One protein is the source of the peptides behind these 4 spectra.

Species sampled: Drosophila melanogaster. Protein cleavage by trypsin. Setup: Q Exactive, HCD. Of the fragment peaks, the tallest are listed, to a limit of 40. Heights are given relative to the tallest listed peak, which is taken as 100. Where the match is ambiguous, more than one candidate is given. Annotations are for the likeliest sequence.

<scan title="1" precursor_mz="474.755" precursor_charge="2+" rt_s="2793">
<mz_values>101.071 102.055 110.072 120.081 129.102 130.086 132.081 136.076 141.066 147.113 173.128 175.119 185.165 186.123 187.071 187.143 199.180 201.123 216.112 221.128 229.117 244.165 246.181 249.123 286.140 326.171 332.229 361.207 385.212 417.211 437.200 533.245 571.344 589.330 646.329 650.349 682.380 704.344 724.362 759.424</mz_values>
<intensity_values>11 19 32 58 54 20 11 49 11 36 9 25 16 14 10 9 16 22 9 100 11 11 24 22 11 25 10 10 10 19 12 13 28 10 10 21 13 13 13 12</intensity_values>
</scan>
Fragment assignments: y1 147.113; y2 246.181; y3 361.207; y5 571.344; b2 249.123; y1-H2O 129.102; y1-NH3 130.086; y6-H2O 682.380; a2 221.128; internal-PLD 326.171; imm(E) 102.055; imm(F) 120.081
Sequence: TFEPLDVK
Reliability: secure

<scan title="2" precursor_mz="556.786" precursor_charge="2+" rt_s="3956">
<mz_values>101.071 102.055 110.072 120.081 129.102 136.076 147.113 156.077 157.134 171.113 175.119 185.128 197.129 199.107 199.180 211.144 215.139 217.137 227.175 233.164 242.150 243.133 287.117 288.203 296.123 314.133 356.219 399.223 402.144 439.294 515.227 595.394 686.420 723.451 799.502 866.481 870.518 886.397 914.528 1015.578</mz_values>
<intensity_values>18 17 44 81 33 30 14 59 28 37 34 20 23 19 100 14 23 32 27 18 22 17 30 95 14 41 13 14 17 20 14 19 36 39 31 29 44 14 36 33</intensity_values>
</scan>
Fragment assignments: y1 156.077; y2 287.117; y3 402.144; y4 515.227; y7 886.397; b2 227.175; b3 356.219; a2 199.180; imm(E) 102.055; imm(H) 110.072
Sequence: LIELELDMH
Reliability: secure

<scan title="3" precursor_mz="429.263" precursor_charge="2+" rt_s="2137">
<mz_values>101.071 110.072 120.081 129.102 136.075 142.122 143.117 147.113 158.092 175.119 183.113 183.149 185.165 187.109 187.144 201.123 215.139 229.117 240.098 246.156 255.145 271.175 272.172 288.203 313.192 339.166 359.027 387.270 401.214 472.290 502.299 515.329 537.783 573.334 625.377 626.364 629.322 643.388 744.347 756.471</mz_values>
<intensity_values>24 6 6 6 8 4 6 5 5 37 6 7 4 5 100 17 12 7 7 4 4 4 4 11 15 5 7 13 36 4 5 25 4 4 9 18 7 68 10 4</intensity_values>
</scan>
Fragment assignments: y1 175.119; y2 288.203; y3 387.270; y4 515.329; y5 643.388; y6 756.471; b2 215.139; y1-NH3 158.092; y2-NH3 271.175; y5-NH3 626.364; a2 187.144; imm(Q) 101.071
Sequence: TLQQVLR
Reliability: secure

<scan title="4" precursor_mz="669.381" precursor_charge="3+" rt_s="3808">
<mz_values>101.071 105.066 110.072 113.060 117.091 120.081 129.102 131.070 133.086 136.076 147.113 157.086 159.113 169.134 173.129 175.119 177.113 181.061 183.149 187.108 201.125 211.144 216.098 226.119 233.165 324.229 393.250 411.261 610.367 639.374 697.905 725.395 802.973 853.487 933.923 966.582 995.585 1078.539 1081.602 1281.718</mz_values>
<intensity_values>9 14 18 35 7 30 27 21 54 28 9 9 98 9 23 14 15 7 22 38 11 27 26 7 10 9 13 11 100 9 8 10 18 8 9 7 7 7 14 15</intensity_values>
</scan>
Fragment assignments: y1 175.119; y5 610.367; y6 725.395; y7 853.487; y8 966.582; y9 1081.602; y12(2+) 697.905; y14(2+) 802.973; b2 187.108; a2 159.113; internal-LS-CO 173.129; internal-PL-CO 183.149; internal-LS 201.125; internal-PL 211.144; internal-SQ 216.098; internal-QP 226.119; internal-PLL 324.229; internal-PLLS 411.261; internal-PLLSID 639.374; imm(Q) 101.071
Sequence: SVSQPLLSIDIKDPQPLR
Reliability: secure

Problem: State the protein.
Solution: Nuclear pore protein (Nup93-2, Q9VFE7).

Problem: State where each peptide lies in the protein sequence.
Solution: TLQQVLR (29-35), TFEPLDVK (80-87), SVSQPLLSIDIKDPQPLR (480-497), LIELELDMH (788-796).

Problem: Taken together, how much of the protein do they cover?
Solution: 42 of 796 residues covered (5%).